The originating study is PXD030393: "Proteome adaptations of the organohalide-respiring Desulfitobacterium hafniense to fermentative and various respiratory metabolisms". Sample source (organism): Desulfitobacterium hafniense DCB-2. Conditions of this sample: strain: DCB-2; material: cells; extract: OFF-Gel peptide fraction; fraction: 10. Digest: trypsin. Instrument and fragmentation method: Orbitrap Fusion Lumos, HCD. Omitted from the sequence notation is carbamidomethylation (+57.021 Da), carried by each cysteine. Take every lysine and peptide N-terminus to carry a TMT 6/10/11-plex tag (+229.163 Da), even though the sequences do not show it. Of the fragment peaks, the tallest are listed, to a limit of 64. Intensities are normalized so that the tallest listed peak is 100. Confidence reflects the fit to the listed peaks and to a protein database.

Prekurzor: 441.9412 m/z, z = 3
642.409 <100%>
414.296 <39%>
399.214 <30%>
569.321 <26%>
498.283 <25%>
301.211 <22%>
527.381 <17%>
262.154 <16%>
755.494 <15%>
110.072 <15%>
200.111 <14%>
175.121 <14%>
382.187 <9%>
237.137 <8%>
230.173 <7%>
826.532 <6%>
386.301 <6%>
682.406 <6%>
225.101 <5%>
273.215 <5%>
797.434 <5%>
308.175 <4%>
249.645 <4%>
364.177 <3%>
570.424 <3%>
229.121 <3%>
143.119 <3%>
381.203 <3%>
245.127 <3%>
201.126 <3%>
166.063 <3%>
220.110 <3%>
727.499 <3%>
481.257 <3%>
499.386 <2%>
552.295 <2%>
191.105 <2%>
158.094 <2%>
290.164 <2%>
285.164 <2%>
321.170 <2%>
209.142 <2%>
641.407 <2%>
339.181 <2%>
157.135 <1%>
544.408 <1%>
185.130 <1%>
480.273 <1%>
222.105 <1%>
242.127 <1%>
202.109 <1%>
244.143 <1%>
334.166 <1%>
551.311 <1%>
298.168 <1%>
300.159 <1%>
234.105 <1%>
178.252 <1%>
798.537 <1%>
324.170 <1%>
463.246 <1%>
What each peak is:
175.121 → y1
262.154 → y2
399.214 → y3
200.111 → y3++
498.283 → y4
249.645 → y4++
569.321 → y5
285.164 → y5++
682.406 → y6
797.434 → y7
301.211 → b1
414.296 → b2
527.381 → b3
642.409 → b4
755.494 → b5
826.532 → b6
158.094 → y1-NH3
244.143 → y2-H2O
245.127 → y2-NH3
381.203 → y3-H2O
382.187 → y3-NH3
191.105 → y3-H2O++
480.273 → y4-H2O
481.257 → y4-NH3
551.311 → y5-H2O
552.295 → y5-NH3
273.215 → a1
386.301 → a2
499.386 → a3
727.499 → a5
798.537 → a6
157.135 → int. LA-CO
185.130 → int. LA
201.126 → int. LD-CO
209.142 → int. VH-CO
225.101 → int. HS
229.121 → int. LD
237.137 → int. VH
300.159 → int. DLA
308.175 → int. AVH
324.170 → int. VHS
110.072 → imm H
230.173 → whole tag
Best candidate: ALLDLAVHSR
ID confidence: secure
Also possible: n/a
Elemental formula: C56[13C]4H103N16[15N]O16
Theoretical neutral mass: 1322.7873 Da
Precursor error: +10.9 ppm
Intensity explained: 93%
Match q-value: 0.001
Protein match: Transcriptional regulator, BadM/Rrf2 family (Dhaf_1145, B8G0Y9)
Protein positions: 13-22
Protein's organism: Desulfitobacterium hafniense
Observed mass: 1322.802 Da
Order taken from the database: none